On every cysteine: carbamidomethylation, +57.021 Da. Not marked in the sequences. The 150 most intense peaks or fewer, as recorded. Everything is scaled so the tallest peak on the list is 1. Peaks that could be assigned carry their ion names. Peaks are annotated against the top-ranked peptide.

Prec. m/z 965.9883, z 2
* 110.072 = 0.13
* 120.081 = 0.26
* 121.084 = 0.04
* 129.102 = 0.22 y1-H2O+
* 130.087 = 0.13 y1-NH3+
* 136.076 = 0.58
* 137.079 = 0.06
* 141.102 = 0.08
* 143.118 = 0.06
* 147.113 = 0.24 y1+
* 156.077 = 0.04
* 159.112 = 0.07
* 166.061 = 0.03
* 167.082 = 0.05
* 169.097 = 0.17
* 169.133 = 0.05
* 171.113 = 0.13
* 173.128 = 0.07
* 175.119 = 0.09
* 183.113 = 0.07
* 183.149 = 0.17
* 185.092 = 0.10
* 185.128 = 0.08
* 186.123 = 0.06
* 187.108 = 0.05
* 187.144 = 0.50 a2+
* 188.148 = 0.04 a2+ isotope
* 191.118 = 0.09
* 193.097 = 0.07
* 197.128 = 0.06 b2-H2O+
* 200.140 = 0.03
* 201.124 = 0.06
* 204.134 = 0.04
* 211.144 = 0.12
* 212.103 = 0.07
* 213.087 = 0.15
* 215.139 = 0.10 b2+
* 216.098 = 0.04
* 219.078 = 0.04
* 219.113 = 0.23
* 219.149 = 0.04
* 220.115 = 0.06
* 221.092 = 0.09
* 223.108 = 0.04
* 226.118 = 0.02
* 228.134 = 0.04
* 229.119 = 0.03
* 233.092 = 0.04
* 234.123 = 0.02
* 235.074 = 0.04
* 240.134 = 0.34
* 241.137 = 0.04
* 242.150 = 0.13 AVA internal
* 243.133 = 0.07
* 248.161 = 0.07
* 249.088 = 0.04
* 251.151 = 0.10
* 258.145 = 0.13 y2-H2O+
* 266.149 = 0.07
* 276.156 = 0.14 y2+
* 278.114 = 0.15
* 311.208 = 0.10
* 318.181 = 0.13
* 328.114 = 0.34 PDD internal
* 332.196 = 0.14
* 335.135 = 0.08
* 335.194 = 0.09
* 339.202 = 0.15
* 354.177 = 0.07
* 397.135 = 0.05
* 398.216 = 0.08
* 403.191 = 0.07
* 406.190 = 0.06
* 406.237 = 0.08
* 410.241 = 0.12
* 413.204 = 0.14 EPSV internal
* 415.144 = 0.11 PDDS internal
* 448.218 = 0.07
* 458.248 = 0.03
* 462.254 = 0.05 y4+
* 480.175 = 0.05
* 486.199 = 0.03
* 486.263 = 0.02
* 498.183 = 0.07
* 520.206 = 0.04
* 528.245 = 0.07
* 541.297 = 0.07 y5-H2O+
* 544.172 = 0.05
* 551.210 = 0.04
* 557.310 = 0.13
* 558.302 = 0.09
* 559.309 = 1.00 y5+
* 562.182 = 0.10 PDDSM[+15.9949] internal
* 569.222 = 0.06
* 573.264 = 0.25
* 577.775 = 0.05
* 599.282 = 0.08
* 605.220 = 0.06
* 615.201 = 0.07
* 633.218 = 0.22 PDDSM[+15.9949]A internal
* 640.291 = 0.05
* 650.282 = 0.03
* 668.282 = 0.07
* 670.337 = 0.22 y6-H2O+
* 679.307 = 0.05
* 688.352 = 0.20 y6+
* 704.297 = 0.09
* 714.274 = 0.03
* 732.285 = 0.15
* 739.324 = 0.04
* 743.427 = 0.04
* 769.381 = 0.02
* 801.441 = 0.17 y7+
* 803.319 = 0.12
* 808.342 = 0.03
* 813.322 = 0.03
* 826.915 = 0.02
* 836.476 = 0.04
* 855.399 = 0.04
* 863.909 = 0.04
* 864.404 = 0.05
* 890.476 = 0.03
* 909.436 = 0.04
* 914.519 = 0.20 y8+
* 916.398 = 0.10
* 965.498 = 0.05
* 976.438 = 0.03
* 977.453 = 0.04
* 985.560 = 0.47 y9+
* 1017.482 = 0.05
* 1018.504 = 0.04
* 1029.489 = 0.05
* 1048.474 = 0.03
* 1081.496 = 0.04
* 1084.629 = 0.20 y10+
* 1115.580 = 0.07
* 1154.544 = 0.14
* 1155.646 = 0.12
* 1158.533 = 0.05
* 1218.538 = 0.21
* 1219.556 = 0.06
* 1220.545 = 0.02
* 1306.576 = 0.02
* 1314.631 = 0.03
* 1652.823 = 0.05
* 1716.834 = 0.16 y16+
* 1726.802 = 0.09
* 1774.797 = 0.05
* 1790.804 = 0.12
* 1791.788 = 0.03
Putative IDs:
1) TIPDDSM[+15.9949]AVALLEPSVEK, 99%
Elemental formula: C83H139N19O31S | Calculated mass: 1929.9605 Da | Explained intensity: 35% | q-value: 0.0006 | Species: Spodoptera frugiperda | Neutral mass: 1929.962 Da

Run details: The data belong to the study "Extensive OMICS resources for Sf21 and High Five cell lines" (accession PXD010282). Organisms in this study: Spodoptera frugiperda and Trichoplusia ni. Peptides were produced with trypsin as the protease. Fragments with a clear isotope pattern were recalculated as singly charged ions.